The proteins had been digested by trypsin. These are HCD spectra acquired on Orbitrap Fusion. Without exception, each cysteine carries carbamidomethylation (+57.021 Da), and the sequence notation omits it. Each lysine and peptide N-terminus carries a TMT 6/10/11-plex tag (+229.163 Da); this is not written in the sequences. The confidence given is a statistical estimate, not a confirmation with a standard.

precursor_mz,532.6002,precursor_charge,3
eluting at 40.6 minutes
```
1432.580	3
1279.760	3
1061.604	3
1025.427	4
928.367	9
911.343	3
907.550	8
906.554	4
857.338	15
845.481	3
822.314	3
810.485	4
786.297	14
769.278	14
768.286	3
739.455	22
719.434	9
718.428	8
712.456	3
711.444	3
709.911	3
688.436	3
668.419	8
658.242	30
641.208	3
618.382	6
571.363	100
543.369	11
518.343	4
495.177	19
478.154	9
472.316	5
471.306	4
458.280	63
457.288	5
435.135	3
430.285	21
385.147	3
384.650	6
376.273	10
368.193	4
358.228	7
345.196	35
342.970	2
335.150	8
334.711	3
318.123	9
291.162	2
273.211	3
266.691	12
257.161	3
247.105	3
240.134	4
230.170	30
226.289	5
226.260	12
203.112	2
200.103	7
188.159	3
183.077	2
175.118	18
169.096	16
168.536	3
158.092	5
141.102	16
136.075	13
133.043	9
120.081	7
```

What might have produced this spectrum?
DLLPAAQYCCR (confidence 0.99)

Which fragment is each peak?
175.118,y(1)
335.150,y(2)
495.177,y(3)
658.242,y(4)
786.297,y(5)
857.338,y(6)
928.367,y(7)
1025.427,y(8)
345.196,b(1)
458.280,b(2)
571.363,b(3)
668.419,b(4)
739.455,b(5)
810.485,b(6)
158.092,y(1)-17
318.123,y(2)-17
478.154,y(3)-17
641.208,y(4)-17
769.278,y(5)-17
385.147,y(5)-17^2
911.343,y(7)-17
430.285,a(2)
543.369,a(3)
141.102,internal PA-28
169.096,internal PA
200.103,internal AQ
240.134,internal PAA
368.193,internal PAAQ
133.043,imm C(cam)
136.075,imm Y
230.170,whole tag

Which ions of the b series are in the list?
b1, b2, b3, b4, b5 and b6.

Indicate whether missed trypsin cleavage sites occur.
Missed sites: 0.